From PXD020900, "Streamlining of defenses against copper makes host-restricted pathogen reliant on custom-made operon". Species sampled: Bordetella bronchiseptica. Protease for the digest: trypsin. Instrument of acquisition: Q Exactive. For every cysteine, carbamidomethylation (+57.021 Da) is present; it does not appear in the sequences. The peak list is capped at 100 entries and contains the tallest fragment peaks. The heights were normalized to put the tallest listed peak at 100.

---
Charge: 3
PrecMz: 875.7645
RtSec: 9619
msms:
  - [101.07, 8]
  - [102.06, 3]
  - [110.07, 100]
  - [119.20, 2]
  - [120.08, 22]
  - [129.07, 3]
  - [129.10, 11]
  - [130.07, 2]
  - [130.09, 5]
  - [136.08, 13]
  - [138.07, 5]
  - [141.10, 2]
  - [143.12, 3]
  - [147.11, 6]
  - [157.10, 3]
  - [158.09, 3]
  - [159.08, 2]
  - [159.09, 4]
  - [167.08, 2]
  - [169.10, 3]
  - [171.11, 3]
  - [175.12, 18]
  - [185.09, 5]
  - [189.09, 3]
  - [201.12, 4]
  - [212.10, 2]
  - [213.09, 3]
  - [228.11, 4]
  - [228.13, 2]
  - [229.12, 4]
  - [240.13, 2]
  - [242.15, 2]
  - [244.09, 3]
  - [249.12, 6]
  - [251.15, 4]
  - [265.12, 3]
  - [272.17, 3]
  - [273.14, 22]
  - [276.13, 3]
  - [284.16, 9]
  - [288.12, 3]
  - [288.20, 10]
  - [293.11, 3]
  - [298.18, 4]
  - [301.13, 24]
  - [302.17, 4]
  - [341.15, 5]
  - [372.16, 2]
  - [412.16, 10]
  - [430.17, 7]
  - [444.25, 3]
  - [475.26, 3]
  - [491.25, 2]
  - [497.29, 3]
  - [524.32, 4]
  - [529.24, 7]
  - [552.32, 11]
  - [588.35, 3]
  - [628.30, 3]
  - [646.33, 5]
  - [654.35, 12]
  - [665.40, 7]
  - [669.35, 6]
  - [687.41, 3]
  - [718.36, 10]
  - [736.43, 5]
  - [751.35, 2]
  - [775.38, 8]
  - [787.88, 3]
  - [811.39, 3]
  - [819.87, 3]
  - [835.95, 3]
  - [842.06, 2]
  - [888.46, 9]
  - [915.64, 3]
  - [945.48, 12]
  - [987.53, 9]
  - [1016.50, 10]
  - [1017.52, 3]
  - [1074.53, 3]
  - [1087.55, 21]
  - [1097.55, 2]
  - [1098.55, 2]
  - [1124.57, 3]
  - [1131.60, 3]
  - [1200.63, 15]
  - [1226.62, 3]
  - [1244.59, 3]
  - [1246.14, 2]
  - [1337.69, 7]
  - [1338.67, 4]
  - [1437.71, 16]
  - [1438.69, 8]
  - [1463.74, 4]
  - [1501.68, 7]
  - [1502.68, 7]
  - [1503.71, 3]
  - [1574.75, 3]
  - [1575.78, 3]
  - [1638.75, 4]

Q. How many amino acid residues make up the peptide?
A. The peptide has 22 residues.

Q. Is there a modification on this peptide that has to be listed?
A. Yes. On the peptide: oxidation on M19.

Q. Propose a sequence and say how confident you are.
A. HYEVVFIVHPDQSEQVPAM[+15.9949]VER - 99%

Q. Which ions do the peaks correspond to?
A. y1 at 175.12, y6 at 718.36, y8 at 945.48, y9 at 1074.53, y13 at 1501.68, y13++ at 751.35, y14 at 1638.75, y14++ at 819.87, y19++ at 1098.55, y21++ at 1244.59, b2 at 301.13, b3 at 430.17, b4 at 529.24, b4++ at 265.12, b5 at 628.30, b6 at 775.38, b7 at 888.46, b8 at 987.53, b9 at 1124.57, y1-NH3 at 158.09, y6-CH4SO at 654.35, y10-CH4SO at 1097.55, y14-CH4SO at 1574.75, y14-CH4SO++ at 787.88, b3-H2O at 412.16, a2 at 273.14, int PA-CO at 141.10, int PA at 169.10, int PD-CO at 185.09, int EV-CO at 201.12, int PD at 213.09, int QV at 228.13, int EV at 229.12, int DQ at 244.09, int YE at 293.11, int PDQ at 341.15, int EVVF at 475.26, immonium Q at 101.07, immonium E at 102.06, immonium H at 110.07, immonium F at 120.08, immonium Y at 136.08, y13 iso1 at 1502.68

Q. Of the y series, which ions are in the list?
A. y1, y6, y8, y9, y13, y14, y19 and y21.

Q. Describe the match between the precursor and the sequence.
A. m/z calculated: 875.7637. Resulting error: +0.9 ppm.

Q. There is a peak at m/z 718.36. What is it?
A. The peak at m/z 718.36 is y6: the last 6 residues (PAMVER), charge 1+.